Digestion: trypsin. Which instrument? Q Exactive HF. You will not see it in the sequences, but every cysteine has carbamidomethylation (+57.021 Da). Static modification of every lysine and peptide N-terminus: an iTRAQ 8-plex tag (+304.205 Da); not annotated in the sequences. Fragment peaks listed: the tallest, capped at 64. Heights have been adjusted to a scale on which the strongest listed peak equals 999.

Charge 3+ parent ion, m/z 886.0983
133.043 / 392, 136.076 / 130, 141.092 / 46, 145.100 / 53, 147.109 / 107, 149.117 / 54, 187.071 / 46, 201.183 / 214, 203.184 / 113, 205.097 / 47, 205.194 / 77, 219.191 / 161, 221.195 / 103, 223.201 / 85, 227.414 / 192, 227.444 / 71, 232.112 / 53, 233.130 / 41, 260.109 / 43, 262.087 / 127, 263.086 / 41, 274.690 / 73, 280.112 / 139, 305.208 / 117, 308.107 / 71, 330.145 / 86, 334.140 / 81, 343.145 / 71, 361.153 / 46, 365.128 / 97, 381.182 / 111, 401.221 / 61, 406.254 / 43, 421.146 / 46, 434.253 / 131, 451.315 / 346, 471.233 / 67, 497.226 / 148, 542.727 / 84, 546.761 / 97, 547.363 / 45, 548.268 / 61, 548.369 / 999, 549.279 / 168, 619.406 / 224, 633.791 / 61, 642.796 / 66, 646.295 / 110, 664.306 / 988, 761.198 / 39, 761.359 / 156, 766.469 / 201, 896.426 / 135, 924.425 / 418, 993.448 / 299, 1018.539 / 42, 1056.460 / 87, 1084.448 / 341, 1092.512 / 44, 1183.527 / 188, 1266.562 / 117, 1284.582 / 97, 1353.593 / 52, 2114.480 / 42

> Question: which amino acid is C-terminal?
Lysine, i.e. K.

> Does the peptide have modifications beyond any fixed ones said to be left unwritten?
No modifications to list.

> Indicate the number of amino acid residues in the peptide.
Number of residues: 17.

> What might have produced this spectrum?
EDDPYCVTCFGELFAPK (99%)

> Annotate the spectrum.
immonium C(cam) 133.043
immonium Y 136.076
int GE 187.071
int FG 205.097
int TC 262.087
y2++ 274.690
int CF-CO 280.112
int CF 308.107
int FGE 334.140
int CVT 361.153
int CFG 365.128
a1 406.254
b1 434.253
y1 451.315
y2 548.369
b2 549.279
y3 619.406
b3-H2O 646.295
b3 664.306
b4 761.359
y4 766.469
a5 896.426
b5 924.425
a6 1056.460
b6 1084.448
b7 1183.527
b8-H2O 1266.562
b8 1284.582